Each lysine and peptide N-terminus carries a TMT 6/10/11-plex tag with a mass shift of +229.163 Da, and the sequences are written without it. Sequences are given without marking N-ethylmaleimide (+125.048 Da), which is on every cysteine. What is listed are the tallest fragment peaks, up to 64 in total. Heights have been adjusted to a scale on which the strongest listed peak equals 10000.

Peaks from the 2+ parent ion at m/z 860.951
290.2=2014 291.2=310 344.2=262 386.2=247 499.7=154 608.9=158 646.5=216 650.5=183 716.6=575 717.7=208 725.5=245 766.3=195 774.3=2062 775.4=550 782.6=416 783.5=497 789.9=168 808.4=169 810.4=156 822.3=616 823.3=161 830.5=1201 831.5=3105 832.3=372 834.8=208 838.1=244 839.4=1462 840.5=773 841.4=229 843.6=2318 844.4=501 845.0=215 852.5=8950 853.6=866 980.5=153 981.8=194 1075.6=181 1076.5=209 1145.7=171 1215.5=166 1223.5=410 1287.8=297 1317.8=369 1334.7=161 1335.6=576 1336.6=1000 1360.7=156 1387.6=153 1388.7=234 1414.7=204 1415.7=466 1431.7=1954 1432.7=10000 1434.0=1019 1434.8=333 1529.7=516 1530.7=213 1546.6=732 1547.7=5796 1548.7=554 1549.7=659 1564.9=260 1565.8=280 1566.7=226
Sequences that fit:
  RLFYSTFATDDR, confident, 99%
Modifications: only the fixed ones; Formula: C75[13C]4H118N19[15N]O23; Theoretical neutral mass: 1719.8783 Da; Bond coverage: 4 of 11; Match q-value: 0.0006; Protein match: Enoyl-CoA hydratase, mitochondrial (Echs1, Q8BH95); Position in protein: 261-272; Protein's organism: Mus musculus; Stretches of unproven order: L2-F3, Y4-D10
Fragment annotation: 290.2 -> y2, 386.2 -> b1, 646.5 -> b3, 774.3 -> b11^2, 980.5 -> b6-NH3, 1317.8 -> y11-H2O, 1335.6 -> y11, 1414.7 -> b10-NH3, 1431.7 -> b10, 1529.7 -> b11-NH3, 1530.7 -> b11-NH3 13C, 1546.6 -> b11

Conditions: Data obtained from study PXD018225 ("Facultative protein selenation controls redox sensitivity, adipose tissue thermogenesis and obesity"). Organism of origin: Mus musculus. The study developed a mass spectrometric method to detect selenium incorporated into proteins in place of sulfur, focusing on thermogenic adipose tissue in mice. It examined facultative selenocysteine incorporation at cysteine sites such as UCP1 C253 and the effect of dietary selenium supplementation. The enzyme used for digestion was trypsin. Acquisition: CID on LTQ Orbitrap Velos. Fragment m/z values are accurate only to about 0.5.